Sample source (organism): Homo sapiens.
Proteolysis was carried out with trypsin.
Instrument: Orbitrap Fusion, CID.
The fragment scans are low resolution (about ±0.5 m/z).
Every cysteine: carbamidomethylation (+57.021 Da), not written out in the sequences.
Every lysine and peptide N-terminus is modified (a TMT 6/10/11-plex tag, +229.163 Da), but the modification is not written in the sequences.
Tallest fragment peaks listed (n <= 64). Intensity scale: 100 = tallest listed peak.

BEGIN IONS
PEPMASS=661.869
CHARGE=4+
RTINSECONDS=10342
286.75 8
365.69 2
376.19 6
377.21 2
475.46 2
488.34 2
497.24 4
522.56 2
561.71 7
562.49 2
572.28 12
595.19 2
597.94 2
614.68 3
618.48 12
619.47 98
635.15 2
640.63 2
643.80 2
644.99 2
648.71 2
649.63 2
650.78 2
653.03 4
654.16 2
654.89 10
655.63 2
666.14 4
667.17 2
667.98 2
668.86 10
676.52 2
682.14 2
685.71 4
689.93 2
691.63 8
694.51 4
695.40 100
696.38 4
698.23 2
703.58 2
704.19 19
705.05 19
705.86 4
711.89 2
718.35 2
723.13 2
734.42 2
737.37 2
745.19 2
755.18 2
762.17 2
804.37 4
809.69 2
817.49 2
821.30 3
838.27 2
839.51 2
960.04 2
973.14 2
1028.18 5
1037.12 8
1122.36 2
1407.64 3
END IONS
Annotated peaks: y(1)+ +K at 376.19, y(2)+ +V at 475.46, y(3)+ +P at 572.28, y(3)++ at 286.75, y(10)++ at 619.47, y(11)++ +A at 654.89, y(13)++ +LT at 762.17, b(5)+ at 821.30, b(8)+ +TAE at 1122.36, b(9)++ +L at 618.48, b(10)++ +T at 668.86, b(11)+ +A at 1407.64, b(11)++ at 704.19, b(16)++ at 973.14, b(18)++ +GA at 1037.12, b(11)-H2O++ at 695.40, b(18)-H2O++ at 1028.18, y(1)+ isotope at 377.21
Call: EM[+15.9949]PAFTAELTAPFPPVGAPVK [fair, 70%]; alternatively EMP[+15.9949]AFTAELTAPFPPVGAPVK [speculative, 30%]
Positional isomers that this scan does not fully resolve.
Protein: Collagen alpha-1(VIII) chain (COL8A1, P27658)
Protein positions: 614-634
Protein's organism: Homo sapiens